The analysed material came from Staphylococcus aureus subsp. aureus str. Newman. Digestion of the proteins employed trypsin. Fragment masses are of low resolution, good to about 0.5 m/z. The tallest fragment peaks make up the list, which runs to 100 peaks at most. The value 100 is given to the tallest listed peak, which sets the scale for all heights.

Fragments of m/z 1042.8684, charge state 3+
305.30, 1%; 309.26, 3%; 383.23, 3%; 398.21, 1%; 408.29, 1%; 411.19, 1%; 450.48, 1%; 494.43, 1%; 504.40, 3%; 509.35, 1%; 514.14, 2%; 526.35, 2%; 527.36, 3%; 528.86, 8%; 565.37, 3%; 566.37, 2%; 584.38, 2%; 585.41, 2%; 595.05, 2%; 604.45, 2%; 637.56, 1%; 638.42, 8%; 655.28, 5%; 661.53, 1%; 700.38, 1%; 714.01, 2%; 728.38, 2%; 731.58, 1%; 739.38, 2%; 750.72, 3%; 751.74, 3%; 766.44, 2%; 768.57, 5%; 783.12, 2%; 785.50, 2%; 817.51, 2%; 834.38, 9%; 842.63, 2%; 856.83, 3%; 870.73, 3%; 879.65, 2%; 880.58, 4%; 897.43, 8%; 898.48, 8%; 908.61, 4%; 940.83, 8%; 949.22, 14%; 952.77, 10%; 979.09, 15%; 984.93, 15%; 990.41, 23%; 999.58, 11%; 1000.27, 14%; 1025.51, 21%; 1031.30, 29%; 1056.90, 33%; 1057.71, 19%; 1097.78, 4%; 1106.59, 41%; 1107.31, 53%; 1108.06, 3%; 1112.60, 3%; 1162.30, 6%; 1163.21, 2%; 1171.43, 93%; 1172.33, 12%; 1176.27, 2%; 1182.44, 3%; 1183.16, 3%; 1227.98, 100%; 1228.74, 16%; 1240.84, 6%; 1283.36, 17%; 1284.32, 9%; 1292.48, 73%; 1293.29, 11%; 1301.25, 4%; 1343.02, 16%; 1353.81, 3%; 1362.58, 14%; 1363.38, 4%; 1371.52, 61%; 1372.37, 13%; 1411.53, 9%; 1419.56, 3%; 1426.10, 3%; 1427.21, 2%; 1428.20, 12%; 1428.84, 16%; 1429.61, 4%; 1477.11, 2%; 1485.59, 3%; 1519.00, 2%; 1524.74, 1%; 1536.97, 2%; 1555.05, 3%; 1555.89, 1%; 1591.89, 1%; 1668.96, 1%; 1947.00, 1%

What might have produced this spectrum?
ASLNGTELEVDTTEIQNAALPNNKVESLR - 95%

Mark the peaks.
y22++	1227.98
y21++	1171.43
y23++	1292.48
y25++	1371.52
y20++	1106.59
y19++ or y9+	1056.90
y27+++ or y18-H2O++	990.41
y23-H2O++	1283.36
y24++	1343.02
y17++	949.22
y25-H2O++ or y25-NH3++	1362.58
y26++	1428.20
y18++	999.58
y26+++	952.77
y15++	834.38
y16++ or b9-NH3+	898.48
y9++	528.86
b9-H2O+	897.43
y11+	1240.84
b7-H2O+	655.28
y4+	504.40
b11-NH3+	1112.60
b6-NH3+	527.36
b16-H2O++	842.63

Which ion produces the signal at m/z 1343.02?
m/z 1343.02 is labelled y24++, which refers to the last 24 residues (TELEVDTTEIQNAALPNNKVESLR), charge 2+.

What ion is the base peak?
The peak at m/z 1227.98 is y22++: the last 22 residues (LEVDTTEIQNAALPNNKVESLR), charge 2+.

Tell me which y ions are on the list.
y4, y9, y11, y15, y17, y18, y20, y21, y22, y23, y24, y25 and y26.

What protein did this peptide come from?
UDP-N-acetylglucosamine 1-carboxyvinyltransferase 2 (murA2, P65456), residues 66 to 94.